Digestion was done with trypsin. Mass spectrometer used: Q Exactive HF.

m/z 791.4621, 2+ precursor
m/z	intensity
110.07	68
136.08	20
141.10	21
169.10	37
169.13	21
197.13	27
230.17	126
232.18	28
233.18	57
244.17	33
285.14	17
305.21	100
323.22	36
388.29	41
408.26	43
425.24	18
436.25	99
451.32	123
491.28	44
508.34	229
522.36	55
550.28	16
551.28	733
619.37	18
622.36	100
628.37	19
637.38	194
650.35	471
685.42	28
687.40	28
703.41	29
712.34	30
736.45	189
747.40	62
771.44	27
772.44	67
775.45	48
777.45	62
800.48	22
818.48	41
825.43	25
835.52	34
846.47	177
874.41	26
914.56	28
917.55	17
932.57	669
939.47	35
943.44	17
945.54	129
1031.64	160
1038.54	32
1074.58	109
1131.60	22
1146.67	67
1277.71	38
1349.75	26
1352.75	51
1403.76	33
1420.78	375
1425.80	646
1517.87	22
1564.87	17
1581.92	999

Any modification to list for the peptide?
Yes. Mods: a TMTpro tag on the N-terminus and a TMTpro tag on K9.

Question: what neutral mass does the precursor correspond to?
1580.910 Da, from (m/z − 1.00728) × 2.

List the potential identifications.
[+304.2071]-MDVPVVEGK[+304.2071] (secure, 99%)

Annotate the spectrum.
internal VP-CO (169.13), internal VP (197.13), whole tag (305.21), a_1 (408.26), internal PVVE (425.24), b_1 (436.25), y_1 (451.32), y_2 (508.34), b_2 (551.28), y_3-H2O (619.37), a_3 (622.36), y_3 (637.38), b_3 (650.35), y_4 (736.45), b_4 (747.40), a_5 (818.48), y_5 (835.52), b_5 (846.47), y_6-H2O (914.56), a_6 (917.55), y_6 (932.57), b_6 (945.54), y_7 (1031.64), b_7 (1074.58), b_8 (1131.60), y_8 (1146.67), precursor (1581.92)

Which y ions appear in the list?
y1, y2, y3, y4, y5, y6, y7 and y8.

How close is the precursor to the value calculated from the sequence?
m/z (calc) = 791.4619; error = +0.2 ppm.

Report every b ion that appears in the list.
b1, b2, b3, b4, b5, b6, b7 and b8.

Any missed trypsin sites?
Missed sites: 0.